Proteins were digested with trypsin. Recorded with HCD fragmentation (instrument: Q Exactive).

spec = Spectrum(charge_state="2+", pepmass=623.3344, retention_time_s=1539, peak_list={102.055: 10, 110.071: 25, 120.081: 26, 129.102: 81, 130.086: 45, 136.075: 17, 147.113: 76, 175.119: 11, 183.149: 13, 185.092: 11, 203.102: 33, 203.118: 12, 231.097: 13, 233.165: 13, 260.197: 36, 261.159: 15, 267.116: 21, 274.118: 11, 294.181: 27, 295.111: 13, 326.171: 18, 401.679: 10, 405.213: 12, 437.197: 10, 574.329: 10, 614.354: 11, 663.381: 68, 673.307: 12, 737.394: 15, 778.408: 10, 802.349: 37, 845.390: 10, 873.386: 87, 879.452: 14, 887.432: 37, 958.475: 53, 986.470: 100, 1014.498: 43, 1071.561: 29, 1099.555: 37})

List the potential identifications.
RNLC[+57.0215]EEALLK
Est. probability: 99%

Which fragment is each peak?
y(1) = 147.113 | y(2) = 260.197 | b(5) = 673.307 | b(6) = 802.349 | b(6)++ = 401.679 | b(7) = 873.386 | b(7)++ = 437.197 | b(8) = 986.470 | b(9) = 1099.555 | y(1)-H2O = 129.102 | y(1)-NH3 = 130.086 | a(7) = 845.390 | a(8) = 958.475 | a(9) = 1071.561 | immonium E = 102.055

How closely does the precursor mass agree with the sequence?
Calculated m/z: 623.3346; error: -0.4 ppm.

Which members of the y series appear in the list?
y1 and y2.